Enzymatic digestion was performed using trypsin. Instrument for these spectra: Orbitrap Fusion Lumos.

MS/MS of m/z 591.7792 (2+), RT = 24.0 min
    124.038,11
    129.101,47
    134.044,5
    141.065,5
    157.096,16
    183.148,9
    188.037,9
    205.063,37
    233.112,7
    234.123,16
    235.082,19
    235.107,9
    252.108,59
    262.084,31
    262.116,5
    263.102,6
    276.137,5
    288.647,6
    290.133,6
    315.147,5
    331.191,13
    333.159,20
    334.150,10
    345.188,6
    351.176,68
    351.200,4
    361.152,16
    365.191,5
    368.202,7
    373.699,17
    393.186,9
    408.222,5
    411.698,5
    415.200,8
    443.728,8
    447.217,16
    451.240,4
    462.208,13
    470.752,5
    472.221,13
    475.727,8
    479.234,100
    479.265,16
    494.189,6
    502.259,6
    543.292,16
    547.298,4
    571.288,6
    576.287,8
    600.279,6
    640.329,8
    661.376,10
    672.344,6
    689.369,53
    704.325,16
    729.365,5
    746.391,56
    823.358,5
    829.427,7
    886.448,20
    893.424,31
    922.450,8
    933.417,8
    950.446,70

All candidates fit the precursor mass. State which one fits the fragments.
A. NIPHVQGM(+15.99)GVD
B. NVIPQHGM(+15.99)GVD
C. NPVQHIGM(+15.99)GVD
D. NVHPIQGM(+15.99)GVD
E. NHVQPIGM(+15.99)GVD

Option: E; peptide: NHVQPIGM(+15.99)GVD. How many b and y ions match? 12 for A, 12 for B, 14 for C, 13 for D and 18 for E.

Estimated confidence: 99%
Fragment annotation:
| m/z | ion |
|---|---|
| 134.044 | y1 |
| 233.112 | y2 |
| 290.133 | y3 |
| 494.189 | y5 |
| 704.325 | y7 |
| 252.108 | b2 |
| 351.176 | b3 |
| 479.234 | b4 |
| 576.287 | b5 |
| 288.647 | b5^2+ |
| 689.369 | b6 |
| 345.188 | b6^2+ |
| 746.391 | b7 |
| 373.699 | b7^2+ |
| 893.424 | b8 |
| 447.217 | b8^2+ |
| 950.446 | b9 |
| 475.727 | b9^2+ |
| 640.329 | y7-64 |
| 235.082 | b2-17 |
| 334.150 | b3-17 |
| 462.208 | b4-17 |
| 672.344 | b6-17 |
| 729.365 | b7-17 |
| 829.427 | b8-64 |
| 886.448 | b9-64 |
| 933.417 | b9-17 |
| 451.240 | a4 |
| 661.376 | a6 |
| 922.450 | a9 |
| 129.101 | GV-28 internal |
| 157.096 | GV internal |
| 205.063 | GM(+15.99) internal |
| 262.084 | GM(+15.99)G internal |
| 361.152 | GM(+15.99)GV internal |
| 365.191 | HVQ internal |
| 415.200 | PIGM(+15.99) internal |
| 472.221 | PIGM(+15.99)G internal |
| 571.288 | PIGM(+15.99)GV internal |